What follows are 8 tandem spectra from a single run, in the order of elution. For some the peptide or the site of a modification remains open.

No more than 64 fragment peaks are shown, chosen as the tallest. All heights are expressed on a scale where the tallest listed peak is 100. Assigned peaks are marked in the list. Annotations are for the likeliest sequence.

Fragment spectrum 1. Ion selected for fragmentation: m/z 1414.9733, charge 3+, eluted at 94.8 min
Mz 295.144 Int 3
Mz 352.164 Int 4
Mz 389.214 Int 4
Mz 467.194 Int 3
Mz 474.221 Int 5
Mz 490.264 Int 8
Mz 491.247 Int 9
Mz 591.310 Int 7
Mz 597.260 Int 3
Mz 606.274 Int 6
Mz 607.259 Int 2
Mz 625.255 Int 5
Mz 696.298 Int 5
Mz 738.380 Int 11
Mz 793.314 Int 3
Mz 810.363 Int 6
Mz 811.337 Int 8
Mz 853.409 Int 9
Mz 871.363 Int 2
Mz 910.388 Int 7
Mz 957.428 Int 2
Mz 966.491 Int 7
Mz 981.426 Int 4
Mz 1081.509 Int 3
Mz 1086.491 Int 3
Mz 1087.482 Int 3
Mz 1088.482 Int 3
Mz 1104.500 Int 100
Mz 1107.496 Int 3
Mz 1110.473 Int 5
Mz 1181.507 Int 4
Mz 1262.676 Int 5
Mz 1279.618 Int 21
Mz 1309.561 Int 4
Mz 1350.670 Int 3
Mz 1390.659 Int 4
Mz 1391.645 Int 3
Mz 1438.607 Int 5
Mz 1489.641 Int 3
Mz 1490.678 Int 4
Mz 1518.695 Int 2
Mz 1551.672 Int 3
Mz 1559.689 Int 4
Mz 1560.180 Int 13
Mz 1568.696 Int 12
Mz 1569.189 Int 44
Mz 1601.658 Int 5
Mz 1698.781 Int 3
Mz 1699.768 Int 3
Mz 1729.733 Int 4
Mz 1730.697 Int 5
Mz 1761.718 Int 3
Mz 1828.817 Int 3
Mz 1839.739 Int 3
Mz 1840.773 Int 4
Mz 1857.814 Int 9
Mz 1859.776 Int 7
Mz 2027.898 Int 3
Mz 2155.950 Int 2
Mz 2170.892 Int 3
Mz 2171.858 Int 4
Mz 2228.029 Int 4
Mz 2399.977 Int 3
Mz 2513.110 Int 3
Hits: unknown

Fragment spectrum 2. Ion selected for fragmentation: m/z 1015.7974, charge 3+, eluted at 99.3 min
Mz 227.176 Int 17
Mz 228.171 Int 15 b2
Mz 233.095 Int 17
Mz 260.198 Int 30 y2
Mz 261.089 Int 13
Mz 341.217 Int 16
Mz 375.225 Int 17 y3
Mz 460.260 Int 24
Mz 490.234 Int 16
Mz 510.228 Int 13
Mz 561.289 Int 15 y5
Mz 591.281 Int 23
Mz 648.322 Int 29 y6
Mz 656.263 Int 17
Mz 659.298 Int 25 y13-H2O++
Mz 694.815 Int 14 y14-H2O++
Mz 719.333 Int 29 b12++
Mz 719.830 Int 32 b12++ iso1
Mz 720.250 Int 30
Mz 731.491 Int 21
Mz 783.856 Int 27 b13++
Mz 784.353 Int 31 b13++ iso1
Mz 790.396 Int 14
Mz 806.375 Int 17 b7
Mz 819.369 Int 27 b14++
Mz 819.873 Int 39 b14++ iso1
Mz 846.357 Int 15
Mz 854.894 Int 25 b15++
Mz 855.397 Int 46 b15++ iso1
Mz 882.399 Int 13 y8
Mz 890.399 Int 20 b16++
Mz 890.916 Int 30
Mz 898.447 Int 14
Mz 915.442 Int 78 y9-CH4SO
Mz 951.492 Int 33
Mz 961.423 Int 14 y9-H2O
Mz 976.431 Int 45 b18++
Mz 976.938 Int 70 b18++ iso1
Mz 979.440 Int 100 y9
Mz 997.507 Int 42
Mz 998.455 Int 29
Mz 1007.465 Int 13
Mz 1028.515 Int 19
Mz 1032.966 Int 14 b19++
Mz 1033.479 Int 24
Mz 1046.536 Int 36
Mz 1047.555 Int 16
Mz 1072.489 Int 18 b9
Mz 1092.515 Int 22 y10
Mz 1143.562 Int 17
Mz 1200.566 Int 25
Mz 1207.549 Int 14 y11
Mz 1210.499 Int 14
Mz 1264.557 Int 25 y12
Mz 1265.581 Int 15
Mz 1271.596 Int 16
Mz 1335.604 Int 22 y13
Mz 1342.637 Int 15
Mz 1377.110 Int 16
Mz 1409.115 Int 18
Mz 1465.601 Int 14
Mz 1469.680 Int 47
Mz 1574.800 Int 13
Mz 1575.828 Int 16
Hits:
1. KVC[Carbamidomethyl]VFGDQ[Deamidated]HHLDEAAAGDIPSM[Oxidation]SADDLK with an M+2 precursor - very likely
Modifications: carbamidomethylation on C3, deamidation on Q8 and oxidation on M22 | Explained intensity: 55% | Residues the ladder does not order: K1-V2, C3-D7, Q8-H9, H10-D12, S21-M22, A24-D25, L27-K28

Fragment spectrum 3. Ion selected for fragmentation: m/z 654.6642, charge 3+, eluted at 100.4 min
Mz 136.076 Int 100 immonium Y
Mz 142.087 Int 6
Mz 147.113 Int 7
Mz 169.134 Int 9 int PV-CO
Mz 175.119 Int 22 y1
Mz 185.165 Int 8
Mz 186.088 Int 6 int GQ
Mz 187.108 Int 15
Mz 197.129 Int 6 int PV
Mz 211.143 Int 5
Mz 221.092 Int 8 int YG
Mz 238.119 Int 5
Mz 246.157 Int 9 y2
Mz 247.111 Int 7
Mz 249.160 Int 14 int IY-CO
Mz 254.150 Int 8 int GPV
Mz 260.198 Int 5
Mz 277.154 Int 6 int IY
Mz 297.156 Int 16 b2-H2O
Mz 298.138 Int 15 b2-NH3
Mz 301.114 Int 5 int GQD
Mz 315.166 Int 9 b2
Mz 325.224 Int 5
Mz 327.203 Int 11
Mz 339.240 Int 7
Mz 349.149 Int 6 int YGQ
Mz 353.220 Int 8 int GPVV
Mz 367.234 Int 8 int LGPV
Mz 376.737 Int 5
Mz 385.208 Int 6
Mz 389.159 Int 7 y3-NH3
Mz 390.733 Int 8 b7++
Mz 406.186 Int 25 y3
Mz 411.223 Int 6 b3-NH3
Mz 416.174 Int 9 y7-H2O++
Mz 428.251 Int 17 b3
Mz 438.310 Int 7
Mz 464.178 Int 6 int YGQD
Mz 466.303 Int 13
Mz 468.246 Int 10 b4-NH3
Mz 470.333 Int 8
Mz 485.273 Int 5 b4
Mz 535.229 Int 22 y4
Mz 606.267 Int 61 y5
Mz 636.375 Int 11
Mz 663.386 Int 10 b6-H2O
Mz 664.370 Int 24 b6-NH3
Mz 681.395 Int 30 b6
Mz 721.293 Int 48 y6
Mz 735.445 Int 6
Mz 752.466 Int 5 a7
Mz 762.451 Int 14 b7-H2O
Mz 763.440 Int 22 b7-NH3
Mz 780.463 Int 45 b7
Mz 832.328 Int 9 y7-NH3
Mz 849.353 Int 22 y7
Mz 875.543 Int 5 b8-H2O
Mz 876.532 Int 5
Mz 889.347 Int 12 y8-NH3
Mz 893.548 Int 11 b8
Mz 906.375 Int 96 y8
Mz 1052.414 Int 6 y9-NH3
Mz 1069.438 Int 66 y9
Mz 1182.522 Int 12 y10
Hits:
1. QK[Carboxymethyl]LGPVVIYGQDAEC[Carbamidomethyl]AR - likely

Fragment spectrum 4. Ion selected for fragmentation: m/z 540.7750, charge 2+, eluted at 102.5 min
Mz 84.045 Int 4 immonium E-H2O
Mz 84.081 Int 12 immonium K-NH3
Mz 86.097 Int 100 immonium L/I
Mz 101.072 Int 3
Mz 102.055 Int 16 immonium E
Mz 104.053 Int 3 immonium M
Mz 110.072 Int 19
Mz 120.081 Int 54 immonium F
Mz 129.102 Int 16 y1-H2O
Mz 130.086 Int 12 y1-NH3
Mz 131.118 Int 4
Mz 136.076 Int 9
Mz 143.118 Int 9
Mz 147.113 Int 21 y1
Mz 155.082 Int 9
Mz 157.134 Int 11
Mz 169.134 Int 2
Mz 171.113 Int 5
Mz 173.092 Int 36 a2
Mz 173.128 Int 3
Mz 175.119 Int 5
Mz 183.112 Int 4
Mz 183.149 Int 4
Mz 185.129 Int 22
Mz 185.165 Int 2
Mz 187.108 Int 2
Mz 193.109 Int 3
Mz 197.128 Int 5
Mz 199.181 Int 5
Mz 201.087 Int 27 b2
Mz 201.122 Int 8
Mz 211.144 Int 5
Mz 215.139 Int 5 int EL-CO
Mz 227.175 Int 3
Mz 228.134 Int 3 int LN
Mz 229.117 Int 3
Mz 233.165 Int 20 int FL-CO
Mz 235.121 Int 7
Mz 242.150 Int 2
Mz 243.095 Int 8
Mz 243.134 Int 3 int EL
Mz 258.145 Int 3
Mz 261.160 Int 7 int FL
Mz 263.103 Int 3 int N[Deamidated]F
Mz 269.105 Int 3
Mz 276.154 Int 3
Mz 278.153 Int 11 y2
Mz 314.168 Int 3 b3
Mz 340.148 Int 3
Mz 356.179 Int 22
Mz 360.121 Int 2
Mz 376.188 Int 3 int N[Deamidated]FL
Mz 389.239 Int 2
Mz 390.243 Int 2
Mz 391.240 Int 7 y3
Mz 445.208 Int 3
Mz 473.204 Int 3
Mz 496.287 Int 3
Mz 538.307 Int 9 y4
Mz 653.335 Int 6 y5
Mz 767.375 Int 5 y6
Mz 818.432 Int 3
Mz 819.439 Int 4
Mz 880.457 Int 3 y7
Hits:
1. AELNN[Deamidated]FLMK - very likely
Modifications: deamidation on N5 | Explained intensity: 64% | Residues the ladder does not order: A1-E2

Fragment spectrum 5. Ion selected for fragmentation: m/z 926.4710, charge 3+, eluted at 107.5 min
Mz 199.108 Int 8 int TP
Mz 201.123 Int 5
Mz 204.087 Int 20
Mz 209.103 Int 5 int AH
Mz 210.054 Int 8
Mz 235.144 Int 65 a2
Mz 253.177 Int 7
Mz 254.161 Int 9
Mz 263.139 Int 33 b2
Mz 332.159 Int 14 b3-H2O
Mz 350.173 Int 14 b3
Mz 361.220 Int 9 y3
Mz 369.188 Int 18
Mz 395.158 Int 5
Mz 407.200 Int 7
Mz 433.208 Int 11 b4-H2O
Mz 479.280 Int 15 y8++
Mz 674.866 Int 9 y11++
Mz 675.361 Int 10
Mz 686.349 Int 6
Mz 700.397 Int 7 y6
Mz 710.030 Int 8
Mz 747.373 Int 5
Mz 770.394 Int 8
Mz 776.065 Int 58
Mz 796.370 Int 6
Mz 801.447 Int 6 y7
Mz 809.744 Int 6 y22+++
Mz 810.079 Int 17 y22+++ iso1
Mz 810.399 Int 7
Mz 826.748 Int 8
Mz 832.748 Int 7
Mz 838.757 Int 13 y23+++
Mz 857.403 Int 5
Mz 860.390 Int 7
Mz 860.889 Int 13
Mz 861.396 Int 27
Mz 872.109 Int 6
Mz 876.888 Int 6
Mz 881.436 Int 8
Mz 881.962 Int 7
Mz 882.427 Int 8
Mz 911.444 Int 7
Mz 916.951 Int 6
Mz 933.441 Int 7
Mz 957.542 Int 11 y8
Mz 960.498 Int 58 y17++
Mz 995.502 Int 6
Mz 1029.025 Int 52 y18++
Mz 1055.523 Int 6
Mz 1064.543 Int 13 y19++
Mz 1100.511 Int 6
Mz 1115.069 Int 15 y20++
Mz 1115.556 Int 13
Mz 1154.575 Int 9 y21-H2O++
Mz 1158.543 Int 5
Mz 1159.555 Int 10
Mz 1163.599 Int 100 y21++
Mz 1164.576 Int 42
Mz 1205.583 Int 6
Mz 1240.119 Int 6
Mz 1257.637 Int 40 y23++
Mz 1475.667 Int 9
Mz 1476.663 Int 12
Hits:
1. YVSTPTAHASGLNELYDRTPIEVSR with an M+1 precursor - near certain
Modifications: none | Explained intensity: 55% | Residues the ladder does not order: Y1-V2, A9-E14, L15-D17, P20-E22, V23-R25

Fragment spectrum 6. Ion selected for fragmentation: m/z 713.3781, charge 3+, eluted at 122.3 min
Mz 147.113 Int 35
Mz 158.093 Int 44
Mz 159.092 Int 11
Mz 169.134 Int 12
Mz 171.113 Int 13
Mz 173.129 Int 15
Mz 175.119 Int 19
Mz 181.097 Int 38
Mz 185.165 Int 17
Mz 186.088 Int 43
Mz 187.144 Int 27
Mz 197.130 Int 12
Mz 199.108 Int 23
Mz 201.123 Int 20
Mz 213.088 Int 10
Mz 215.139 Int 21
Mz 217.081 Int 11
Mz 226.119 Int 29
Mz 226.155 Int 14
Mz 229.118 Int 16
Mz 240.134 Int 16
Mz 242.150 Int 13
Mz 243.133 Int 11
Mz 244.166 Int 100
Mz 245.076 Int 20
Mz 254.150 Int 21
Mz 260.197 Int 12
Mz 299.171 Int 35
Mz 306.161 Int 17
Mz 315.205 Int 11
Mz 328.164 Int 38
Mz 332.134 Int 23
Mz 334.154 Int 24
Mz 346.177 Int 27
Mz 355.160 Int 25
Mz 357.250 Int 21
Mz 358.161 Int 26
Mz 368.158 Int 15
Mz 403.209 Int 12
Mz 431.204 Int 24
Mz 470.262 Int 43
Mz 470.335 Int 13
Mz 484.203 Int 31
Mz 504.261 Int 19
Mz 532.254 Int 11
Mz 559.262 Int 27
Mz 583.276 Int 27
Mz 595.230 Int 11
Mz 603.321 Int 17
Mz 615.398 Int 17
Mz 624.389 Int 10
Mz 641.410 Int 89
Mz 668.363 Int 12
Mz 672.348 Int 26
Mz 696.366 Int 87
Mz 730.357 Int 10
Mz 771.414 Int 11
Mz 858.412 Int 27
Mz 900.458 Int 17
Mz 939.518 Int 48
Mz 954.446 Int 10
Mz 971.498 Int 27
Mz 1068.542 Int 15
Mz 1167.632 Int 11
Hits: unassigned

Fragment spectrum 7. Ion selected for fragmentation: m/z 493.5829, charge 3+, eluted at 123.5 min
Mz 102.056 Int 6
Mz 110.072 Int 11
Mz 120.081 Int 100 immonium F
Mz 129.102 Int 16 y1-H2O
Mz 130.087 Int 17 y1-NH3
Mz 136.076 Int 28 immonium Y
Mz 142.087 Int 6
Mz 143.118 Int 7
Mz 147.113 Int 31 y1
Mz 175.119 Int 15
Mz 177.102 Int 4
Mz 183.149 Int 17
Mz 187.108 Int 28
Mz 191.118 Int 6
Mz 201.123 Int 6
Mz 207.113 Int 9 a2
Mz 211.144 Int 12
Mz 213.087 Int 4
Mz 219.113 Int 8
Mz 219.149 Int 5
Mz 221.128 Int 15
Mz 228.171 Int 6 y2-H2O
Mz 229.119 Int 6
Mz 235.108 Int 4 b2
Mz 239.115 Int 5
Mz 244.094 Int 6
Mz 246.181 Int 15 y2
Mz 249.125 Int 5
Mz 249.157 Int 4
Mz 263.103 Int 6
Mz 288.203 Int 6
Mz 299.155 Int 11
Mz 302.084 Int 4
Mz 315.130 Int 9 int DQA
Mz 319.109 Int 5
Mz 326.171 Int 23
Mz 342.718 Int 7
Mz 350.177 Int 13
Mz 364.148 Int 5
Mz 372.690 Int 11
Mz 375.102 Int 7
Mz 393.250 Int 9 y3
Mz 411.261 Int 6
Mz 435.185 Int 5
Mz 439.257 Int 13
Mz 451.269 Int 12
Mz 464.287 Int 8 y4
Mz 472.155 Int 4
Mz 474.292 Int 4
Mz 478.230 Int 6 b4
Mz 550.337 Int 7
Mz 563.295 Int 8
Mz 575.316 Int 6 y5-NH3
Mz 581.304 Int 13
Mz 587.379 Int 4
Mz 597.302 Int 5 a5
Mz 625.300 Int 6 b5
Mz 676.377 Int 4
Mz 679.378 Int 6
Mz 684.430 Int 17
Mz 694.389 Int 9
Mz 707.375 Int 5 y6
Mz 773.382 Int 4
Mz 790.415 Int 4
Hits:
1. AYK[Carboxymethyl]GFFDQAFVK - likely

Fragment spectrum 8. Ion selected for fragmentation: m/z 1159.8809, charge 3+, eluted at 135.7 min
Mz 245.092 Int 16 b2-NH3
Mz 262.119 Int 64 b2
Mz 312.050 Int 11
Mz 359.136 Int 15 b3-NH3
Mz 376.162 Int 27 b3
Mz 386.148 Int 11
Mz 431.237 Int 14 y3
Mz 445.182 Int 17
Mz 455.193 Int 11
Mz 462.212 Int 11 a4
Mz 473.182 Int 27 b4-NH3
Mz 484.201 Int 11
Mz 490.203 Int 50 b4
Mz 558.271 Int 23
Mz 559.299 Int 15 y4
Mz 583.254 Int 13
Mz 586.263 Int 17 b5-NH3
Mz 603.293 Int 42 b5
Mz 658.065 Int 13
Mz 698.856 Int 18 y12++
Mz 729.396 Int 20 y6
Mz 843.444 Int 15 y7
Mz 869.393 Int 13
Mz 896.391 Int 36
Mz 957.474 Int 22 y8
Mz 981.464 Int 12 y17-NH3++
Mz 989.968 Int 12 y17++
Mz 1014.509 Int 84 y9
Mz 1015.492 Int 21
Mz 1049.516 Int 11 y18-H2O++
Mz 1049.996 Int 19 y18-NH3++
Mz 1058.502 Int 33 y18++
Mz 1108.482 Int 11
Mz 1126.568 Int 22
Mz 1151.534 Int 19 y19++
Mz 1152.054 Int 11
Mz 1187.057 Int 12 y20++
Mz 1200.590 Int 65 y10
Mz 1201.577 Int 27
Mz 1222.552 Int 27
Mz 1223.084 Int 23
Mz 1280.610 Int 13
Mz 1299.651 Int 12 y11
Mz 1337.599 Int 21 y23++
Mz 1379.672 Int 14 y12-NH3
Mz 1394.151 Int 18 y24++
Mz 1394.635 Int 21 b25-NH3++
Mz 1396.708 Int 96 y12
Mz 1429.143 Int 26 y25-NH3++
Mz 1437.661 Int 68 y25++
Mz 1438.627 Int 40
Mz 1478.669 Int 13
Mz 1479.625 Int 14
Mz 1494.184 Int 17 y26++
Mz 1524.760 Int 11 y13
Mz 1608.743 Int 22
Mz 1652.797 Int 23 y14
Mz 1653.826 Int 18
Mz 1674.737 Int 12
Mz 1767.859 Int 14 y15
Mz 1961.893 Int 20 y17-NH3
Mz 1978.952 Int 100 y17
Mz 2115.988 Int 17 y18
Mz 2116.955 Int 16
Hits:
1. NFNNISIDDAAWHPNDQQPVWGNNGLQQQR with an M+1 precursor - near certain
Modifications: none | Explained intensity: 71% | Residues the ladder does not order: N1-F2, D8-A10, P14-N15, G25-L26, Q28-R30

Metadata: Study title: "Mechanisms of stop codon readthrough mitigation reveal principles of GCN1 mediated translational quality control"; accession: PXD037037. Species listed for the study: Caenorhabditis elegans and Homo sapiens. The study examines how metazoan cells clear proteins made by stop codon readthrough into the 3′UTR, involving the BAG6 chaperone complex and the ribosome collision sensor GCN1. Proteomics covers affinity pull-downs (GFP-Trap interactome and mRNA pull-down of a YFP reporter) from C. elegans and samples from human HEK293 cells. Peptides were produced with trypsin as the protease. Mass spectrometer Q Exactive HF, fragmentation HCD.